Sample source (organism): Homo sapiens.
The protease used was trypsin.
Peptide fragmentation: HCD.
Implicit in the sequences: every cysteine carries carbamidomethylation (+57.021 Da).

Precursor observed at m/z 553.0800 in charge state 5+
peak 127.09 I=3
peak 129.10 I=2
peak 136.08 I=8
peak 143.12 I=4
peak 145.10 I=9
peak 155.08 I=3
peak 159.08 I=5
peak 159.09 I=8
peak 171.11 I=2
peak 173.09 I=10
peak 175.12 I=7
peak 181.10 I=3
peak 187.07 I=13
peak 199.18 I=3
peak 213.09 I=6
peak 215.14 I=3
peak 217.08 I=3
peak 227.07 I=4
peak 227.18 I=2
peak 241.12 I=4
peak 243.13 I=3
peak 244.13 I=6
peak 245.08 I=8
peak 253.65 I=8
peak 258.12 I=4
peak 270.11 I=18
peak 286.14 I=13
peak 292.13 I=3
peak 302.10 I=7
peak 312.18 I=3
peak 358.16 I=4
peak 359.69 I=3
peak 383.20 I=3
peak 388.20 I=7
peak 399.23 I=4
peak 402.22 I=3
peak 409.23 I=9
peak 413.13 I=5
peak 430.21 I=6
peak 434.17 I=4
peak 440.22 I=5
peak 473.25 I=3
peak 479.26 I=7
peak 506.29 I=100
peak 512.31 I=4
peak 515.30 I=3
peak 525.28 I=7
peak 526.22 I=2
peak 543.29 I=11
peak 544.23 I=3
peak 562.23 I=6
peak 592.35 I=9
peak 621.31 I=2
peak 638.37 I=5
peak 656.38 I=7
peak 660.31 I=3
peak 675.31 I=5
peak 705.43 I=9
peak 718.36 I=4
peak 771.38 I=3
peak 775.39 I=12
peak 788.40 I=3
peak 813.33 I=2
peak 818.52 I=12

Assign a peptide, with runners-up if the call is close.
TAAWLLTM[+15.9949]NAQLLEDEGLGPDPPHR
Estimated probability: 99%

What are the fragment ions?
y4 at 506.29, internal GPD at 270.11, internal EG at 187.07, y7 at 775.39, b5 at 543.29, b2 at 173.09, y3 at 409.23, a2 at 145.10, internal ED at 245.08, y4^2+ at 253.65, Imm-W at 159.09, internal DEG at 302.10, b6 at 656.38, y1 at 175.12, b5-H2O at 525.28, y7^2+ at 388.20, internal PD at 213.09, b4 at 430.21, b3 at 244.13, internal EG-CO at 159.08, b6-H2O at 638.37, y6 at 718.36, internal ED-H2O at 227.07, internal GL-CO at 143.12, internal TM[+15.9949]NA at 434.17, internal AW at 258.12, internal LED at 358.16, b2-H2O at 155.08, internal ED-CO at 217.08, internal LE at 243.13, y6^2+ at 359.69, a4 at 402.22, internal LL-CO at 199.18, y2 at 312.18, internal LGPD at 383.20, internal LT at 215.14, y9^2+ at 473.25, a5 at 515.30, y5 at 621.31, internal GL at 171.11, internal LL at 227.18